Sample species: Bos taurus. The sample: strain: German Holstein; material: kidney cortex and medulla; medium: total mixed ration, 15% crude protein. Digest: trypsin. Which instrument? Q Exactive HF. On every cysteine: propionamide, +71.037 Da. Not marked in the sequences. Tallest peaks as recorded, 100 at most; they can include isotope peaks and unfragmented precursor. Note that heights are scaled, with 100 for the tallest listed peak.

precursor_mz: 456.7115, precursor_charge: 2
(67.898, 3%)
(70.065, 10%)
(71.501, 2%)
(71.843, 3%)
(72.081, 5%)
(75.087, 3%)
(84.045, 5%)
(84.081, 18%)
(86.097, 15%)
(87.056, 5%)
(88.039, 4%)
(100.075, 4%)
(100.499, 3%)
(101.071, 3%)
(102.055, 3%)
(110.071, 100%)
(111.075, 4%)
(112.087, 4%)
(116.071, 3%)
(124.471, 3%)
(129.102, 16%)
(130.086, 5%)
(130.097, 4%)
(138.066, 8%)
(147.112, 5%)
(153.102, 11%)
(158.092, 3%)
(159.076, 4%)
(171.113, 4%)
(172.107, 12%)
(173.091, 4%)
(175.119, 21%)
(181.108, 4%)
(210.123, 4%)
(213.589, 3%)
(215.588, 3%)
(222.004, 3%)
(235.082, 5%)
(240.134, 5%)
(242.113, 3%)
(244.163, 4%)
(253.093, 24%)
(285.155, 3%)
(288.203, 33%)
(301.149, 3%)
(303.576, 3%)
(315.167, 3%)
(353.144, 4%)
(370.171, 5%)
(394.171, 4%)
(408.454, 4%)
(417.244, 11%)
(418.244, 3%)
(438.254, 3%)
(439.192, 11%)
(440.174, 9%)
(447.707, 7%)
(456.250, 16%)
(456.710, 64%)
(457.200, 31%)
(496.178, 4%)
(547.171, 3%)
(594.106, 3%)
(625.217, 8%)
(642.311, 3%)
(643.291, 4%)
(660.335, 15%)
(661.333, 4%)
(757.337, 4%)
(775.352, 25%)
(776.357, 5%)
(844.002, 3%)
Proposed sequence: HDQDEIR (confidence 95%)
Modified residues: none; Chemical formula: C36H57N13O15; Theoretical neutral mass: 911.4097 Da; Error: -1.4 ppm; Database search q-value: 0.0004; Precursor neutral mass: 911.408 Da; Cleavage: one end was not made by the enzyme; Residues the ladder does not order: Q3-D4
What each peak is:
mz,ion
175.119,y1
288.203,y2
417.244,y3
660.335,y5
775.352,y6
253.093,b2
496.178,b4
625.217,b5
158.092,y1-NH3
235.082,b2-H2O
447.707,precursor-H2O²⁺
456.710,precursor²⁺
84.045,imm E-H2O
86.097,imm L/I
88.039,imm D
101.071,imm Q
102.055,imm E
110.071,imm H
112.087,imm R-NH3
111.075,imm H 13C
418.244,y3 13C
661.333,y5 13C
776.357,y6 13C